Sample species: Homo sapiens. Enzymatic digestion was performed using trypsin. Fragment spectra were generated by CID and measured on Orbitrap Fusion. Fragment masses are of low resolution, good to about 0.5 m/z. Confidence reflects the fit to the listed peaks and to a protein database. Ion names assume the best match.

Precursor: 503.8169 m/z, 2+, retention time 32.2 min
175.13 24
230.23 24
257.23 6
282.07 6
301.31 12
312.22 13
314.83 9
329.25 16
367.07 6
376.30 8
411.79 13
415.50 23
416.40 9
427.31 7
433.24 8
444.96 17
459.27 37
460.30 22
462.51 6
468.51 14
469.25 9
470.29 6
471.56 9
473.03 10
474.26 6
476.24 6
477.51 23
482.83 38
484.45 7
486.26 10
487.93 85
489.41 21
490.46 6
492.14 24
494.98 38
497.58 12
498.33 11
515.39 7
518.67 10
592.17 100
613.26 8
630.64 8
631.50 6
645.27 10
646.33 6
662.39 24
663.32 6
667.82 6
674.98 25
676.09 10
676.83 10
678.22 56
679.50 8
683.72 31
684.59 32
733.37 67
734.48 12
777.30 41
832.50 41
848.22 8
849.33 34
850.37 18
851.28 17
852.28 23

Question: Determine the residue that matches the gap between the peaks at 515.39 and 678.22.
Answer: The peaks are 162.83 apart, matching tyrosine (Y) with residue mass 163.06.

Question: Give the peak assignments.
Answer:
- 733.37: b5
- 678.22: y6
- 832.50: b6
- 494.98: precursor-H2O^2
- 662.39: b4
- 175.13: y1
- 492.14: b2
- 329.25: b1
- 734.48: b5 iso1
- 515.39: y5
- 257.23: y2-NH3
- 663.32: b4 iso1

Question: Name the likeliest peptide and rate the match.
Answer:
  (tmt)-VYVAAVR, probability 99%

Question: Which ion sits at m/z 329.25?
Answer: The identity of the m/z 329.25 peak is b1: the first residue (V), charge 1+.

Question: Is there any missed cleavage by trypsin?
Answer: No.